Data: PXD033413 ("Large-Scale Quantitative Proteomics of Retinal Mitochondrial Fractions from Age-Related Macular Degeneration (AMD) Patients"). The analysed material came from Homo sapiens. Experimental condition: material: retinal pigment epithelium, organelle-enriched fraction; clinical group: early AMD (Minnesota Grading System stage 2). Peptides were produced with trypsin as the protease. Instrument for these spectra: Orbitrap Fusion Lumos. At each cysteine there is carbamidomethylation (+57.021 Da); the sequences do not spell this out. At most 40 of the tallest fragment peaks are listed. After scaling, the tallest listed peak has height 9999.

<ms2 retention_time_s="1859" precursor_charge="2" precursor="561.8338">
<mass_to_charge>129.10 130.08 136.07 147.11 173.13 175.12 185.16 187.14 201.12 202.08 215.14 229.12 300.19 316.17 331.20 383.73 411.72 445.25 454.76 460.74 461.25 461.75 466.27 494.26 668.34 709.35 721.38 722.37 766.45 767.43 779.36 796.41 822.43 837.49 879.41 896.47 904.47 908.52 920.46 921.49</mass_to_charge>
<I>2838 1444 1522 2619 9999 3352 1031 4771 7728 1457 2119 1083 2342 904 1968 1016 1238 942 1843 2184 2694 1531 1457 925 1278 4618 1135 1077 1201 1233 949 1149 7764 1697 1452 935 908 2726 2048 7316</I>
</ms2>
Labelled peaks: 147.11 y1 +K, 766.45 y7, 383.73 y7^2, 837.49 y8 +A, 908.52 y9 +A, 454.76 y9^2, 215.14 b2 +TL, 494.26 b5 +AAH, 129.10 y1-H2O, 130.08 y1-NH3, 300.19 y3-NH3, 187.14 a2, 466.27 a5
Best match: TLAAHQAIGLK
Chance of being right: 99%
Alternatives: nothing close
Molecular formula: C50H87N15O14 | Precursor error: -2.4 ppm | Explained intensity: 28% | Backbone bonds with an ion: 5 of 10 | Protein: Complex I assembly factor ACAD9, mitochondrial (ACAD9, Q9H845) | Protein's organism: Homo sapiens | Specificity: one end was not made by the enzyme | Order not fixed by the main ion series: T1-L2, Q6-L10